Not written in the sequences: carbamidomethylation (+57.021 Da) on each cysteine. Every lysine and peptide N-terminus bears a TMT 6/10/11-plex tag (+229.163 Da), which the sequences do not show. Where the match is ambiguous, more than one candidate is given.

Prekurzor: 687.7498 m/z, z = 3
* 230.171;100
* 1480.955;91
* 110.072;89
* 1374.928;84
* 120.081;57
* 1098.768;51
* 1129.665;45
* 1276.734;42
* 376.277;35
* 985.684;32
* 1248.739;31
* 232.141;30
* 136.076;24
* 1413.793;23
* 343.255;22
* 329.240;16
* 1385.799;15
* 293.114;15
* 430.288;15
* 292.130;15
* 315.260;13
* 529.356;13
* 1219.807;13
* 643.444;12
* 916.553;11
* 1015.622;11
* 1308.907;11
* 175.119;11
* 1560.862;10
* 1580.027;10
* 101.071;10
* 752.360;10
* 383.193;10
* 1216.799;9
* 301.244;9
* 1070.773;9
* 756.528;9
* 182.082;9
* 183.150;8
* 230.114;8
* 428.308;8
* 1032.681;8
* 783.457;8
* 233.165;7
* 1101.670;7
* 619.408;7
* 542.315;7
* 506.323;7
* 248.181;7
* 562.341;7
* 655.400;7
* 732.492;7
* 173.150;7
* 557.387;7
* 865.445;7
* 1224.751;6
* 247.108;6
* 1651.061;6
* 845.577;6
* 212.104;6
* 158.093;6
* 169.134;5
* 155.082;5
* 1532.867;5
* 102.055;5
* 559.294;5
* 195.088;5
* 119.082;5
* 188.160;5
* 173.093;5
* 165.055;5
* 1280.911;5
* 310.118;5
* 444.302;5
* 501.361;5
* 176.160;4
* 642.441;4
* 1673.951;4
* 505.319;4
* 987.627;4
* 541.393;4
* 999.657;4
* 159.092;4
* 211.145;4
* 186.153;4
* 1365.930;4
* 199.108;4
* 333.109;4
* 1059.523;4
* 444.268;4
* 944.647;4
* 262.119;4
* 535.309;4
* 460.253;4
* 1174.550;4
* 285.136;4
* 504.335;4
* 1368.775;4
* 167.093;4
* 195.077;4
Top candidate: VVLSKLPIGDVATQY
Confidence: confident
Close rivals: none
PTMs: only the fixed ones
Error: -0.6 ppm
Intensity explained: 32%
Bonds covered: 11 of 14
From protein: T-complex protein 1 subunit eta (CCT7, Q99832)
Position in protein: 288-302
Organism: Homo sapiens
Precursor neutral mass: 2060.228 Da
Order not shown by the fragments: S4-K5, P7-I8, T13-Q14
Ions assigned: 101.071 is Imm-Q, 136.076 is Imm-Y, 182.082 is y1, 230.171 is tag ion, 292.130 is y2-18, 293.114 is y2-17, 301.244 is a1, 329.240 is b1, 383.193 is internal PIGD, 428.308 is b2, 541.393 is b3, 985.684 is b5, 1070.773 is a6, 1098.768 is b6, 1280.911 is a8, 1308.907 is b8, 1365.930 is b9, 1480.955 is b10, 1580.027 is b11, 1651.061 is b12

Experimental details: Derived from Homo sapiens. Experimental condition: strain: iPSC line with NKX2-1 GFP and SFTPC tdTomato reporters; material: iPSC-derived alveolar epithelial type 2 cells; genotype: doxycycline-inducible KRAS G12D in AAVS1; extract: whole proteome; tmt mix: doxycycline vs vehicle. Enzyme used for proteolysis: trypsin. Spectrometer: Q Exactive HF-X. Processing: isotope clusters collapsed and converted to charge 1; other peaks left as measured.